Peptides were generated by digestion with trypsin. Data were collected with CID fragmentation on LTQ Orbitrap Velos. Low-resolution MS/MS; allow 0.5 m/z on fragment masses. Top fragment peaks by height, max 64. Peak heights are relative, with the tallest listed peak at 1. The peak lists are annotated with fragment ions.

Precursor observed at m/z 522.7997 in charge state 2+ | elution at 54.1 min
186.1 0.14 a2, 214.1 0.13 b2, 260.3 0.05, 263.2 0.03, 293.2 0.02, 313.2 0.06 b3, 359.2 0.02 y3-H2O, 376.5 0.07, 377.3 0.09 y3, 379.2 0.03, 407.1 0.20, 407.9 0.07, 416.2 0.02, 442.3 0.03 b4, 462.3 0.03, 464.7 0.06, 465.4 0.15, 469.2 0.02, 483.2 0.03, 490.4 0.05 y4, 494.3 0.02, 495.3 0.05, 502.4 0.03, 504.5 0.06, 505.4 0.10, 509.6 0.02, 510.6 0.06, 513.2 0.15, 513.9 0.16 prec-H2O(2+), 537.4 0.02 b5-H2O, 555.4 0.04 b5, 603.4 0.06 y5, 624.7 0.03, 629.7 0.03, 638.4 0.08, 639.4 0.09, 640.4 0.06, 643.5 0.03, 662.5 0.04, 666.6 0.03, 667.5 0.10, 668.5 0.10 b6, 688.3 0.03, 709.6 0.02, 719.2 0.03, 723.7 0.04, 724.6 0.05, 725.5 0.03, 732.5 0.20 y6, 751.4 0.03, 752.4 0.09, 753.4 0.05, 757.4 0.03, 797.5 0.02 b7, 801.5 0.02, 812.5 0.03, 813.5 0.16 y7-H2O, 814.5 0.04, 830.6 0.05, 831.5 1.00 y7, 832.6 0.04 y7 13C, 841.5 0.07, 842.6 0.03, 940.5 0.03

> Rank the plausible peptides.
NVVELLETK, probability 99%

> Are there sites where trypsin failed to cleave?
The peptide contains none.

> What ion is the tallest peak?
mz=831.5; ion=y7; description=the last 7 residues (VELLETK), charge 1+

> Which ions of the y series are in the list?
y3, y4, y5, y6 and y7.

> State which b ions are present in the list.
b2, b3, b4, b5, b6 and b7.